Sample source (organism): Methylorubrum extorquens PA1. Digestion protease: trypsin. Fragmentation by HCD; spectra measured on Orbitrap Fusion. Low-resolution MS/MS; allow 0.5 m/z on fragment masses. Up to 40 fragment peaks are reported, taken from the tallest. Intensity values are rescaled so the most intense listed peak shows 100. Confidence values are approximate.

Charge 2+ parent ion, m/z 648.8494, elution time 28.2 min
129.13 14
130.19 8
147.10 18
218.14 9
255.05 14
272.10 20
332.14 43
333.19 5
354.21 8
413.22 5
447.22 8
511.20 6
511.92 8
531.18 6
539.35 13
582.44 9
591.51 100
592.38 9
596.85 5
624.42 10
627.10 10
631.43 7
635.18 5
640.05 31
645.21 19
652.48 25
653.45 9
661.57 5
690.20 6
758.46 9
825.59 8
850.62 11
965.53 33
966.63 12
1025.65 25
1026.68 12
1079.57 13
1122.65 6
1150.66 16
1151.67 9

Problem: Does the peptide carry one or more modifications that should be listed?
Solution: No modification to report.

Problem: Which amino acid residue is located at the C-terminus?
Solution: It is lysine (K).

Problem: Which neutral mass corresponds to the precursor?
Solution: 1295.684 Da. Working: subtract the proton mass 1.00728 from the m/z, then multiply by 2.

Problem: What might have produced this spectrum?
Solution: {"DRPAVLPTDGGAK": 0.99}

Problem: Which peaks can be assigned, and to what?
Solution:
591.51 y(12)++
332.14 y(4)
965.53 b(9)
640.05 prec-H2O++
1025.65 y(11)
652.48 b(6)
272.10 b(2)
645.21 y(7)
147.10 y(1)
1150.66 b(12)
255.05 b(2)-NH3
129.13 y(1)-H2O
1079.57 b(11)
539.35 b(5)
966.63 b(9) isotope
1026.68 y(11) isotope
850.62 b(8)
624.42 a(6)
582.44 y(12)-H2O++
218.14 y(2)
758.46 y(8)
653.45 b(6) isotope
1151.67 b(12) isotope
447.22 y(5)
511.92 b(10)++
1122.65 a(12)
531.18 y(6)-NH3
511.20 a(5)
635.18 b(6)-NH3

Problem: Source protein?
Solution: Uncharacterized protein (TK0001_1159, A0A1P8QNZ6), residues 176 to 188 (shared; other genes: 1).

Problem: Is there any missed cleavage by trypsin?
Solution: None present.